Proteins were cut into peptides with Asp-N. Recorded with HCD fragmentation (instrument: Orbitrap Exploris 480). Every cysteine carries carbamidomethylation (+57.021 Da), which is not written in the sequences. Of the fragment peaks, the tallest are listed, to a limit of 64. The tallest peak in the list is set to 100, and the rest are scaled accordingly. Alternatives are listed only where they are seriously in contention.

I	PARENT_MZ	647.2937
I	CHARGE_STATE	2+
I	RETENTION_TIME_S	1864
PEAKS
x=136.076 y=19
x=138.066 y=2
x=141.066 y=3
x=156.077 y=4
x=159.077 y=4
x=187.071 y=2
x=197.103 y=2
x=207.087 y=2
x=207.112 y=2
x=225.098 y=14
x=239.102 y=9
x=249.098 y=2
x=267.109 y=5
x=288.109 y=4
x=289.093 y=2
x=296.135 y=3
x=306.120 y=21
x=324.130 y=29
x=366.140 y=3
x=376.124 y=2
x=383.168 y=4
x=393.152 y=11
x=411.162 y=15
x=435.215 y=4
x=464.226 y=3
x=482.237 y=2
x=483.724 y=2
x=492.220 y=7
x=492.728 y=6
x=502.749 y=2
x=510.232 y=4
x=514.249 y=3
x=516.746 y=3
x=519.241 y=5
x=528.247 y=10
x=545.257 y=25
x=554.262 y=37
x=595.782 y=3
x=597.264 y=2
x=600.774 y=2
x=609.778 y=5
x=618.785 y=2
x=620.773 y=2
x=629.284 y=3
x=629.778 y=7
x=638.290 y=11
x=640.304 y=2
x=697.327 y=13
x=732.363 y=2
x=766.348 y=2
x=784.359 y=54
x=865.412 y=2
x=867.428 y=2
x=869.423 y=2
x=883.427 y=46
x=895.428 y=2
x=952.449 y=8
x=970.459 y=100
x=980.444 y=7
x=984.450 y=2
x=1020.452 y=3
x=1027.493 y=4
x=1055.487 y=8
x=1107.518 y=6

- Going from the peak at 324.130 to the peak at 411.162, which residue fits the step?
  The spacing comes out at 87.032. That corresponds to serine (S), residue mass 87.032.

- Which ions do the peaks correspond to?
  239.102 (y2), 640.304 (y6), 697.327 (y7), 784.359 (y8), 883.427 (y9), 970.459 (y10), 1107.518 (y11), 554.262 (y11(2+)), 618.785 (y12(2+)), 187.071 (b2), 324.130 (b3), 411.162 (b4), 510.232 (b5), 597.264 (b6), 984.450 (b10), 492.728 (b10(2+)), 1055.487 (b11), 528.247 (b11(2+)), 609.778 (b12(2+)), 766.348 (y8-18), 865.412 (y9-18), 952.449 (y10-18), 545.257 (y11-18(2+)), 306.120 (b3-18), 393.152 (b4-18), 492.220 (b5-18), 483.724 (b10-18(2+)), 519.241 (b11-18(2+)), 600.774 (b12-18(2+)), 159.077 (a2), 296.135 (a3), 383.168 (a4), 482.237 (a5), 1027.493 (a11), 638.290 (precursor-18(2+)), 197.103 (int(HS-28)), 207.087 (int(HS-18)), 225.098 (int(HS)), 249.098 (int(EH-18)), 267.109 (int(EH)), 136.076 (imm. Y)

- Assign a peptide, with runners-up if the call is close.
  {"GEHSVSGRSSAYG": "99%"}

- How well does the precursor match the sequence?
  Compared with the calculated m/z (647.2945), the error amounts to -1.3 ppm.